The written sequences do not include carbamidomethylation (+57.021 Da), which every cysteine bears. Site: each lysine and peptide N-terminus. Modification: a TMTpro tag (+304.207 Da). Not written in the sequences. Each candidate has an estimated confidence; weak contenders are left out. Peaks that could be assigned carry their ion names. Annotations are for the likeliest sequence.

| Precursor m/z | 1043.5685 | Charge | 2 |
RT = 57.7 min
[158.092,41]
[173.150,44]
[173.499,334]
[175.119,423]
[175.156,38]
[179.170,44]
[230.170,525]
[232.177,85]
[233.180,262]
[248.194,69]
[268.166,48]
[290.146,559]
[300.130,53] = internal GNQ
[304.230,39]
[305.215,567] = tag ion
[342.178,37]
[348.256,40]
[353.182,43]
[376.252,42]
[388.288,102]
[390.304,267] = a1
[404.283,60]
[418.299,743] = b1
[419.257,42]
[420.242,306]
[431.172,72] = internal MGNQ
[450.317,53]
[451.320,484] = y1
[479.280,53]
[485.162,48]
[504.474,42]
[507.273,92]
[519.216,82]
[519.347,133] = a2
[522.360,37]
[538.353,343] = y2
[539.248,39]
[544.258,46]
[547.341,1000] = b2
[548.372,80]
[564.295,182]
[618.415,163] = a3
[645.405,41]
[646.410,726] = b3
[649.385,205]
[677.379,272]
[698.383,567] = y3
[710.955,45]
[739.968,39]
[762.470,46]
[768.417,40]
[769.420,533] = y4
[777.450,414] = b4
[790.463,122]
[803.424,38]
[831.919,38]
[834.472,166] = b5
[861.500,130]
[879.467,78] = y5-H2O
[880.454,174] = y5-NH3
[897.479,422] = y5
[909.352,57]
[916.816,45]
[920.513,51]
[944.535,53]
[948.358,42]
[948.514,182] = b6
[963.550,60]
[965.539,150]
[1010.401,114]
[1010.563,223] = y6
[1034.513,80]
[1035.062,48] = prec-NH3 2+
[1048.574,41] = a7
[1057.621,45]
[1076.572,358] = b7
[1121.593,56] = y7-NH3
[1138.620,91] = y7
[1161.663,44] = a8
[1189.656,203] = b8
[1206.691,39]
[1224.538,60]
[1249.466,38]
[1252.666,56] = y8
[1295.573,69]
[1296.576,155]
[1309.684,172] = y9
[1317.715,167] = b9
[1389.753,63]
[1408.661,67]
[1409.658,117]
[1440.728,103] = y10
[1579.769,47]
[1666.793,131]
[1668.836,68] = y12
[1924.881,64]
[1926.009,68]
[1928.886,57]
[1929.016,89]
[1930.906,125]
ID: LEVMGNQLQACSK 99%
Share of listed intensity explained: 56%; Source protein: Sarcolemmal membrane-associated protein (Slmap, P0C219); Residues the ladder does not order: none
Likely also present: DSGIIATITSSSENDDR, charge 2, m/z 1043.02; its peaks: 175.12 is y1, 290.15 is y2, 507.27 is b2, 519.22 is y4, 564.30 is b3, 677.38 is b4, 790.46 is b5, 861.50 is b6, 909.35 is y8, 1010.40 is y9, 1224.54 is y11, 1295.57 is y12, 1408.66 is y13

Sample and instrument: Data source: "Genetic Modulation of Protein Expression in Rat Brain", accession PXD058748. The analysed material came from Rattus norvegicus. Experimental condition: material: whole brain. Proteins were digested with trypsin. The fragmentation method was HCD, and the measurements were made on Orbitrap Fusion.